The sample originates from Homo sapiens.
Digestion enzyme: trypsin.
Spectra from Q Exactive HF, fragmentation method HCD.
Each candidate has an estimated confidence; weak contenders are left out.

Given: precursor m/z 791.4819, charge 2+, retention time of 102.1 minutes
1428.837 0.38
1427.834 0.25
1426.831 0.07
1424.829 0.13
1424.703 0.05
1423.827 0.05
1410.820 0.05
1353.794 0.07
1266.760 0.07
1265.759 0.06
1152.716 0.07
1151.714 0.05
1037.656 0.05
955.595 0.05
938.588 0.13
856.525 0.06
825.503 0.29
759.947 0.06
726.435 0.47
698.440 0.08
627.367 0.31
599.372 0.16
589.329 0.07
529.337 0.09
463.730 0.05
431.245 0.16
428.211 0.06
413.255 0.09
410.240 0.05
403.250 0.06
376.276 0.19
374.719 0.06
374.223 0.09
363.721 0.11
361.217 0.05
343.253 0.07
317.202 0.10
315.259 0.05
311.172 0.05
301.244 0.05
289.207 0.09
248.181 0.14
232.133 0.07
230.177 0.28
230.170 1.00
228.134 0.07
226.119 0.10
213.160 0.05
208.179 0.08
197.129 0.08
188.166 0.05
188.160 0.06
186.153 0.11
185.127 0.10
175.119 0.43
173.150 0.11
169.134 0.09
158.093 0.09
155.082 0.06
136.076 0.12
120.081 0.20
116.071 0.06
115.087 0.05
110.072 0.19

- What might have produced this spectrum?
  [TMT6plex]-SGGPVVVLVQLER
Match probability: 99%

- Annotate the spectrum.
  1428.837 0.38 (?)
1427.834 0.25 (?)
1426.831 0.07 (?)
1424.829 0.13 (?)
1424.703 0.05 (?)
1423.827 0.05 (?)
1410.820 0.05 (?)
1353.794 0.07 (?)
1266.760 0.07 (y12+i)
1265.759 0.06 (y12)
1152.716 0.07 (y10+i)
1151.714 0.05 (y10)
1037.656 0.05 (b9)
955.595 0.05 (y8)
938.588 0.13 (b8)
856.525 0.06 (y7)
825.503 0.29 (b7)
759.947 0.06 (?)
726.435 0.47 (b6)
698.440 0.08 (a6)
627.367 0.31 (b5)
599.372 0.16 (a5)
589.329 0.07 (?)
529.337 0.09 (?)
463.730 0.05 (?)
431.245 0.16 (b3)
428.211 0.06 (?)
413.255 0.09 (?)
410.240 0.05 (?)
403.250 0.06 (a3)
376.276 0.19 (?)
374.719 0.06 (?)
374.223 0.09 (b2)
363.721 0.11 (?)
361.217 0.05 (?)
343.253 0.07 (?)
317.202 0.10 (b1)
315.259 0.05 (?)
311.172 0.05 (GGPV internal)
301.244 0.05 (?)
289.207 0.09 (a1)
248.181 0.14 (?)
232.133 0.07 (?)
230.177 0.28 (?)
230.170 1.00 (intact tag)
228.134 0.07 (?)
226.119 0.10 (?)
213.160 0.05 (?)
208.179 0.08 (?)
197.129 0.08 (?)
188.166 0.05 (?)
188.160 0.06 (?)
186.153 0.11 (?)
185.127 0.10 (?)
175.119 0.43 (y1)
173.150 0.11 (?)
169.134 0.09 (?)
158.093 0.09 (y1-NH3)
155.082 0.06 (?)
136.076 0.12 (?)
120.081 0.20 (?)
116.071 0.06 (?)
115.087 0.05 (?)
110.072 0.19 (?)